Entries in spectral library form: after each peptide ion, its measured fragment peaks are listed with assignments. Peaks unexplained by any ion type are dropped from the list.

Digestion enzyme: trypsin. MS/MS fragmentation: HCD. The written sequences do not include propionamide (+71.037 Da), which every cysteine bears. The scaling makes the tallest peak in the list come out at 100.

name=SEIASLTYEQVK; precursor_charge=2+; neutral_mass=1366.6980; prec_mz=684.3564
129.102	10 "y1-H2O"
130.086	8 "y1-NH3"
136.075	7 "Y immonium"
147.112	9 "y1"
157.133	10 "IA-CO internal"
185.128	9 "IA internal"
189.087	36 "a2"
197.128	5 "LT-H2O internal"
199.071	3 "b2-H2O"
215.139	6 "LT internal"
217.082	100 "b2"
246.180	5 "y2"
254.149	5 "IAS-H2O internal"
272.160	4 "IAS internal"
293.114	4 "YE internal"
302.170	5 "a3"
312.154	7 "b3-H2O"
330.166	33 "b3"
356.228	6 "y3-H2O"
357.212	6 "y3-NH3"
374.241	10 "y3"
383.192	4 "b4-H2O"
401.203	5 "b4"
421.169	6 "YEQ internal"
470.223	4 "b5-H2O"
485.271	4 "y4-H2O"
488.229	3 "b5"
503.281	10 "y4"
522.218	3 "TYEQ internal"
666.344	16 "y5"
767.392	36 "y6"
880.478	13 "y7"
949.492	4 "y8-H2O"
967.509	40 "y8"
1020.526	5 "y9-H2O"
1038.543	41 "y9"
1151.624	12 "y10"
Chance of being right: 99%

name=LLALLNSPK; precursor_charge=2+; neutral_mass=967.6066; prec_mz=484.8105
70.066	24 "P immonium"
84.081	5 "K-NH3 immonium"
86.097	100 "L/I immonium"
129.102	5 "y1-H2O"
130.087	3 "y1-NH3"
147.113	3 "y1"
157.134	6 "LA-CO internal"
185.128	5 "LA internal"
199.180	53 "a2"
202.083	2 "NS internal"
226.154	2 "y2-H2O"
227.176	21 "b2"
244.165	10 "y2"
298.213	9 "b3"
315.168	1 "LNS internal"
331.198	5 "y3"
427.229	1 "y4-H2O"
428.212	2 "y4-NH3"
445.240	7 "y4"
558.322	9 "y5"
671.408	8 "y6"
725.422	2 "y7-NH3"
742.444	24 "y7"
855.522	3 "y8"
Chance of being right: 99%

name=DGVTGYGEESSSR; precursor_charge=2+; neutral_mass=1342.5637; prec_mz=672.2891
136.075	35 "Y immonium"
145.061	4 "a2"
159.076	7 "TG internal"
173.055	15 "b2"
175.118	12 "y1"
187.070	3 "GE internal"
193.097	5 "GY-CO internal"
201.123	11 "VT internal"
221.093	3 "GY internal"
231.097	6 "EE-CO internal"
240.133	6 "GVT-H2O internal"
241.081	6 "EE-H2O internal"
244.128	15 "a3"
254.113	3 "b3-H2O"
258.145	8 "GVT internal"
259.092	6 "EE internal"
262.150	3 "y2"
272.124	31 "b3"
322.140	3 "TGY internal"
349.183	5 "y3"
355.161	17 "b4-H2O"
373.171	20 "b4"
402.198	5 "a5"
412.181	8 "b5-H2O"
430.193	6 "b5"
436.214	18 "y4"
457.694	3 "y8^2"
547.249	4 "y5-H2O"
565.257	26 "y5"
575.246	3 "b6-H2O"
593.260	3 "b6"
694.296	15 "y6"
733.304	3 "y7-H2O"
751.320	100 "y7"
914.382	41 "y8"
971.404	82 "y9"
1072.452	81 "y10"
Chance of being right: 99%